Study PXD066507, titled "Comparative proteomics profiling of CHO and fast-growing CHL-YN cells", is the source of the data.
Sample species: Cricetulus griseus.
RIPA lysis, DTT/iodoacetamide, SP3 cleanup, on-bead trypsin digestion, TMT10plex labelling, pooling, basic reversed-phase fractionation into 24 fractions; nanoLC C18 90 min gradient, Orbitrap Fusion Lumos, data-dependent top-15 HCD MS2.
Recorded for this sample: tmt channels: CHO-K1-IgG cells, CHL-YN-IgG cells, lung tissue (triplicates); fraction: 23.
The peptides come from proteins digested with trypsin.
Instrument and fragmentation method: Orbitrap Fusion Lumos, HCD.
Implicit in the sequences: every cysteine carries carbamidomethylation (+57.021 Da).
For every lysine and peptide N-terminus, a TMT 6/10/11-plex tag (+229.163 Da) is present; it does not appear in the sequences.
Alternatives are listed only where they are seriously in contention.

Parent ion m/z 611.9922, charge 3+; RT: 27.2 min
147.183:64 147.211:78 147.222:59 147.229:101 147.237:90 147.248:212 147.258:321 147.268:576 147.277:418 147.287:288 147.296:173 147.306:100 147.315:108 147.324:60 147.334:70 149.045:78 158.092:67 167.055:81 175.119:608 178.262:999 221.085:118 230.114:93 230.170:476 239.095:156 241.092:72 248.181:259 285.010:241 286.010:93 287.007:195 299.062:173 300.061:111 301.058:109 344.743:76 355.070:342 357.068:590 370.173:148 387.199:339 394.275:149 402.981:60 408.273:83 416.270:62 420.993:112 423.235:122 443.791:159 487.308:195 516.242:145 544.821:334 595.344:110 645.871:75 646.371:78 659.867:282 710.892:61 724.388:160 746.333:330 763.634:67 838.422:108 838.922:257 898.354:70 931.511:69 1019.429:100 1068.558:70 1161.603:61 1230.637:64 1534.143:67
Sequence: EKVASDTEEPDR
Reliability: 0.99
Close rivals: none in contention
Modifications: only the fixed ones; Formula: C71[13C]8H130N18[15N]2O29; Monoisotopic mass: 1832.9522 Da; Bond coverage: 8 of 11; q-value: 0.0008; Order not fixed by the main ion series: E1-V3, P10-D11
Explained peaks:
mz,ion
158.092,y1-NH3
175.119,y1
230.170,tag ion
370.173,y3-NH3
387.199,y3
408.273,b3 2+
443.791,b4 2+
487.308,b5 2+
516.242,y4
544.821,b6 2+
595.344,b7 2+
659.867,b8 2+
724.388,b9 2+
746.333,y6
1019.429,y9